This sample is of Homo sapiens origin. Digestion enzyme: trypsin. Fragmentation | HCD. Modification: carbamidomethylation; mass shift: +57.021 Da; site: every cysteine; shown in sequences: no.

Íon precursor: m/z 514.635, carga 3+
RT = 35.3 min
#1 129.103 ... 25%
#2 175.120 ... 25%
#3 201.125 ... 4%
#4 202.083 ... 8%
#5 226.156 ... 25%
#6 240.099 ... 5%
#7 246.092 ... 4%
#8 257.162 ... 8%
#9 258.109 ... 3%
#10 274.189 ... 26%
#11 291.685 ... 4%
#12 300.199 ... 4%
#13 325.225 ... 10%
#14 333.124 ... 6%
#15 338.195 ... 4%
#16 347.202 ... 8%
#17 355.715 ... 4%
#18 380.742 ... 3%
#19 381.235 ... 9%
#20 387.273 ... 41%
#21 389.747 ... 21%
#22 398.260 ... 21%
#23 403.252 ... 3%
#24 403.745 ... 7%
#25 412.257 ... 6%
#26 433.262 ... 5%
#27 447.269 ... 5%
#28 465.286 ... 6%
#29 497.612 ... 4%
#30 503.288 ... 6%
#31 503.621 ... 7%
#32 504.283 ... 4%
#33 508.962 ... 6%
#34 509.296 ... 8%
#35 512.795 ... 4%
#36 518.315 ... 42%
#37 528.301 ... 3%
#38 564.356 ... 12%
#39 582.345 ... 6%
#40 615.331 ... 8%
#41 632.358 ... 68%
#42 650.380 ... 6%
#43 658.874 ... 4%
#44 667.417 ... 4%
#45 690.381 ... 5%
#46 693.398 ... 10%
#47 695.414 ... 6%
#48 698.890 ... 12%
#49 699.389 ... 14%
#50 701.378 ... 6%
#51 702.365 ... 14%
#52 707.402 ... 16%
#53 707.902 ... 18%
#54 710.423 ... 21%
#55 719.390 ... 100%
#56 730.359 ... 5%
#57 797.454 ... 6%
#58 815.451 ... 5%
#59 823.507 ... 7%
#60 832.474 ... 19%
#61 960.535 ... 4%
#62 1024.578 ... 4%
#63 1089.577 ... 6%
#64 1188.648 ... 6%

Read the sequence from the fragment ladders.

Neutral mass 1540.883 Da (precursor m/z 514.635, 3+).

y-ion series, C-terminus onward, starting at 19.018 (water plus a proton):
y1 175.120: +156.102 = R
y2 274.189: +99.069 = V
y3 387.273: +113.084 = L/I
y4 518.315: +131.042 = M
y5 632.358: +114.043 = N
y6 719.390: +87.032 = S
y7 832.474: +113.084 = L/I
y8 960.535: +128.061 = Q
y9 1089.577: +129.042 = E
y10 1188.648: +99.071 = V
From the last y ion to the intact peptide (MH+): 353.24 = a gap, not read here

b series, read from the N-terminus, beginning at a proton (1.007):
b2 226.156: +225.149 = maybe K + P; order not shown
b? 710.423: +484.267 = a gap, not read here
b? 823.507: +113.084 = L/I
b? 1024.578: +201.071 = maybe N + S; order not shown

Between the cleavages of b 226.156 and y 1188.648, by the precursor mass: 128.09 = K

Partial sequence: {225.149}KVEQLSNMLVR. L stands for leucine or isoleucine, which have the same mass.

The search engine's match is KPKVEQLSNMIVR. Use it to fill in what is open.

- KP: calculated 225.148, observed 225.149
The peptide's calculated mass is 1540.876 Da.

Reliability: 99%
Matched peaks:
mz,ion
719.390,y6
632.358,y5
518.315,y4
387.273,y3
274.189,y2
226.156,b2
175.120,y1
710.423,b6
832.474,y7
707.902,y12^2+i
707.402,y12^2
702.365,y6-NH3
699.389,y12-NH3^2+i
698.890,y12-NH3^2
564.356,b5-H2O
325.225,internal PKV
693.398,b6-NH3
509.296,parent-NH3^3+i
347.202,b6-NH3^2
202.083,internal SN
615.331,y5-NH3
257.162,y2-NH3
823.507,b7
403.745,b7-NH3^2
1089.577,y9
508.962,parent-NH3^3
1188.648,y10
333.124,internal SNM
695.414,internal PKVEQL
412.257,b7^2
701.378,y6-H2O
240.099,internal EQ-H2O
815.451,y7-NH3
512.795,b9^2
201.125,internal LS
291.685,b5^2
960.535,y8
658.874,y11^2
246.092,internal NM
355.715,b6^2
1024.578,b9
504.283,b9-NH3^2
258.109,internal EQ
403.252,b7-H2O^2